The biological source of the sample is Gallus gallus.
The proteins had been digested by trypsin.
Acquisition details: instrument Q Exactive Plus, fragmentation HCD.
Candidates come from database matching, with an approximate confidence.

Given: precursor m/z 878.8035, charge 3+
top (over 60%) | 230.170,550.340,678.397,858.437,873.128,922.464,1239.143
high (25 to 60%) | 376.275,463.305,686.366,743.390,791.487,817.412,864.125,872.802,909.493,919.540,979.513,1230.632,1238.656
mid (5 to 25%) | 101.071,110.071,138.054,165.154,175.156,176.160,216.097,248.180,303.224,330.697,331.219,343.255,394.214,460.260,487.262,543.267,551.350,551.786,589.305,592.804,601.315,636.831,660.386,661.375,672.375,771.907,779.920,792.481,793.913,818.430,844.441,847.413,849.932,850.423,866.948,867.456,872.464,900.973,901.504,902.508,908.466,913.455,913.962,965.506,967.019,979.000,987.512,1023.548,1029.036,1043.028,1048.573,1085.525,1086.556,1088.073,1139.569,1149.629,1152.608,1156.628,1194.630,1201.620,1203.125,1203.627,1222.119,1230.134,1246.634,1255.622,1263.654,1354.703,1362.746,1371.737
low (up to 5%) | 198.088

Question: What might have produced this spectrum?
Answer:
1. (+229.16)-TEELN(+0.98)REVAVNTEQLQSSK(+229.16) (99%)

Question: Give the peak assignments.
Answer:
prec-17^3 873.128
b14^2 922.464
y3 550.340
y4 678.397
tag ion 230.170
b13^2 858.437
y5 791.487
y1 376.275
y2 463.305
b5 817.412
y14^2 909.493
y6 919.540
prec-18^3 872.802
b11^2 743.390
b10^2 686.366
b16^2 1043.028
b9^2 636.831
b15^2 979.000
y7 1048.573
b12^2 793.913
b6^2 487.262
y4-17 661.375
y6-17 902.508
b7-17 1085.525
immonium Q 101.071
b10 1371.737
b7^2 551.786
b8^2 601.315
y16^2 1023.548
b2 460.260
y18^2 1152.608
y17^2 1088.073
y4-18^2 330.697
b7-17^2 543.267
b14-17^2 913.962
y8 1149.629
y14-17^2 900.973
b3 589.305
b9-17 1255.622
y10 1362.746
b10-17 1354.703
y9 1263.654
b17^2 1086.556
y15^2 967.019
b13-17^2 849.932
y4-18 660.386
b14-18^2 913.455
y9-17 1246.634
b1 331.219
b8 1201.620
internal-NT 216.097
b8-17^2 592.804
a1 303.224
internal-NT-18 198.088

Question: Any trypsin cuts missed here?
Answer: Missed after R6; count 1.

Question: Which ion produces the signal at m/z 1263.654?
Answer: What appears at m/z 1263.654 is y9, namely the last 9 residues (NTEQLQSSK), charge 1+.

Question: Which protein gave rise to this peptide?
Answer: Keratin, type I cytoskeletal 19 (KRT24, A0A8V1A8T0), residues 289 to 307.

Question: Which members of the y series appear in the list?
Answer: y1, y2, y3, y4, y5, y6, y7, y8, y9, y10, y14, y15, y16, y17 and y18.